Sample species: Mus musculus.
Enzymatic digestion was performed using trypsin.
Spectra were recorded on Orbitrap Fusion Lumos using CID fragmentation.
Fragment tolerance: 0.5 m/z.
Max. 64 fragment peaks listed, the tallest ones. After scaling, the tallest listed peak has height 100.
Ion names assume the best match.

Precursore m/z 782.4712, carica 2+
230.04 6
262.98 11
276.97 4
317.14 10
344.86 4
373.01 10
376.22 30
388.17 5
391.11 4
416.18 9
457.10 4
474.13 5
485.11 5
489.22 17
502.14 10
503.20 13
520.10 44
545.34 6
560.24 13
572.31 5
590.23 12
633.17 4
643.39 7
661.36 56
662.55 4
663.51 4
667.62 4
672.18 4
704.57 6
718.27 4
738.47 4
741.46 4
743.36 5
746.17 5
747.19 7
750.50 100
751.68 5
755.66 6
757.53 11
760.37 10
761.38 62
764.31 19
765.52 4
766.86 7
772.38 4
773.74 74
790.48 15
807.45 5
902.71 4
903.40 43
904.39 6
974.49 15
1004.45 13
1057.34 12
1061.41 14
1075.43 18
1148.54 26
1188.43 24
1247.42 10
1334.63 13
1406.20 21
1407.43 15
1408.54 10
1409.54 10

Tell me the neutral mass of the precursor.
By the relation M = (m/z − 1.00728) × 2, M is 1562.928 Da.

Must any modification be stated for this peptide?
Yes. Present: a TMT 6/10/11-plex tag on the N-terminus and a TMT 6/10/11-plex tag on K11.

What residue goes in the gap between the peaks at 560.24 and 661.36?
The spacing of 101.12 matches threonine (T), whose residue mass is 101.05.

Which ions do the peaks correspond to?
* 376.22 = y1 +K[TMT6plex]
* 489.22 = y2 +I
* 560.24 = y3 +A
* 661.36 = y4 +T
* 790.48 = y5 +E
* 974.49 = y7 +AI
* 1061.41 = y8 +S
* 1148.54 = y9 +S
* 317.14 = b1 +[TMT6plex]-S
* 416.18 = b2 +V
* 503.20 = b3 +S
* 590.23 = b4 +S
* 1004.45 = b8
* 1075.43 = b9 +A
* 1188.43 = b10 +I
* 772.38 = y5-18
* 485.11 = b3-18
* 572.31 = b4-18
* 388.17 = a2
* 903.40 = y6 or b7
* 773.74 = precursor-18^2+
* 662.55 = y4 M+1

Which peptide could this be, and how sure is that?
[TMT6plex]-SVSSAIETAIK[TMT6plex] (prob. 99%)

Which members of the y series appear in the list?
y1, y2, y3, y4, y5, y7, y8 and y9.

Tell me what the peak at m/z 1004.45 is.
The peak at m/z 1004.45 comes from b8, that is, the first 8 residues (SVSSAIET), charge 1+.